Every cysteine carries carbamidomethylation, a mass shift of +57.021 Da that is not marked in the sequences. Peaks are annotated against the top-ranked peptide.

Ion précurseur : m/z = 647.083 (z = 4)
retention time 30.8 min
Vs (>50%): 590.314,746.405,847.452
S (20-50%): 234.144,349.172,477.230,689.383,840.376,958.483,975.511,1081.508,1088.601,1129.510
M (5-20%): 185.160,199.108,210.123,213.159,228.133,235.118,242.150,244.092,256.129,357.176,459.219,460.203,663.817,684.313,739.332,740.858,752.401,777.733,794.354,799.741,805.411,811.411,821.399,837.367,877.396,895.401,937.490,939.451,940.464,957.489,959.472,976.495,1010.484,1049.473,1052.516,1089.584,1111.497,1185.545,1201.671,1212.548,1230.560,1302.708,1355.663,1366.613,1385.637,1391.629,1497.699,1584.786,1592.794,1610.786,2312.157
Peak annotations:
234.144	y2 +SK
349.172	y3 +D
477.230	y4 +Q
590.314	y5 +L
689.383	y6 +V
746.405	y7 +G
847.452	y8 +T
975.511	y9 +Q
1088.601	y10 +L
1201.671	y11 +L
256.129	b3 +GPT
1049.473	b11
1610.786	b16
459.219	y4-18
460.203	y4-17
958.483	y9-17
2312.157	y22-18
1129.510	b12-17
1366.613	b14-18
684.313	b14-17^2
740.858	b15-17^2
1592.794	b16-18
940.464	b19-17^2
228.133	a3
199.108	internal-PT
213.159	internal-VL
235.118	internal-PH
242.150	internal-LQ
244.092	internal-QD
357.176	internal-LQD
First choice: GPTGSGQQHAQPHTLLQTGVLQDSK [confident, 99%]
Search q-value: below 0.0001 | Residues whose order the peaks leave open: G1-T3, G4-Q11, P12-T14, S24-K25

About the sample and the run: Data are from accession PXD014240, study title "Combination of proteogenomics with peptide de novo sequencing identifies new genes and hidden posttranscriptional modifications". Sample source (organism): Sordaria macrospora. The sample: strain: R19027 (wild type); genotype: wild type; genome: PRJNA391581; material: mycelium; time: 7 days; medium: BMM liquid medium; method: trypsin digestion, pH 8. Proteins were proteolysed with trypsin.